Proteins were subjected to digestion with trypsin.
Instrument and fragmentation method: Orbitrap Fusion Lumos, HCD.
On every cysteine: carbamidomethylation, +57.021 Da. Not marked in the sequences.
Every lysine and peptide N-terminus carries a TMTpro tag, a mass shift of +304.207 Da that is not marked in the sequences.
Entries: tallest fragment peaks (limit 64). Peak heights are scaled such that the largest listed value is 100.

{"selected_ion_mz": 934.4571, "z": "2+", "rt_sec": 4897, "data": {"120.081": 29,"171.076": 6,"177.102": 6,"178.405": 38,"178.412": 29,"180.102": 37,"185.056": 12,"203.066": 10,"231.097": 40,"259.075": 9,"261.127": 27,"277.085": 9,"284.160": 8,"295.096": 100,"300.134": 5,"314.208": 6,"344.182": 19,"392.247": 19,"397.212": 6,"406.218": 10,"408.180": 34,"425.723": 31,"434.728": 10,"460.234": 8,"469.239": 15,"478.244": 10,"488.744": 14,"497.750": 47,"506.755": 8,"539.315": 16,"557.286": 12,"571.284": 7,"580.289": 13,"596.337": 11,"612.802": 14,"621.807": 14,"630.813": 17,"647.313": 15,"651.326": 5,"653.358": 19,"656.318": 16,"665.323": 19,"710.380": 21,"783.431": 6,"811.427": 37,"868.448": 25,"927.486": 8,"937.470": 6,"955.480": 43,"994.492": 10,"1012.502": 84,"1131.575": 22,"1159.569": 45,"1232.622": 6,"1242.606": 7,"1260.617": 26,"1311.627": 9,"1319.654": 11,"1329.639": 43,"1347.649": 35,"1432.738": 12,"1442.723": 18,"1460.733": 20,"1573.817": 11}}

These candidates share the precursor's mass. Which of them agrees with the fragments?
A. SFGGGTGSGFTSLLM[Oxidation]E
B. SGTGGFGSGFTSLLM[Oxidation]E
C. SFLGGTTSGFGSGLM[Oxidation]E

A = SFGGGTGSGFTSLLM[Oxidation]E. Match counts for b and y ions: 16 for A, 12 for B and 6 for C.

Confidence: firm, 99%
Peak labels: 120.081 imm. F; 231.097 y2-CH4SO; 261.127 internal LM[Oxidation]; 277.085 y2-H2O; 295.096 y2; 314.208 internal SLL; 344.182 y3-CH4SO; 392.247 b1; 408.180 y3; 539.315 b2; 596.337 b3; 653.358 b4; 710.380 b5; 783.431 a6; 811.427 b6; 868.448 b7; 927.486 a8; 937.470 b8-H2O; 955.480 b8; 994.492 b9-H2O; 1012.502 b9; 1131.575 a10; 1159.569 b10; 1232.622 a11; 1242.606 b11-H2O; 1260.617 b11; 1319.654 a12; 1329.639 b12-H2O; 1347.649 b12; 1432.738 a13; 1442.723 b13-H2O; 1460.733 b13; 1573.817 b14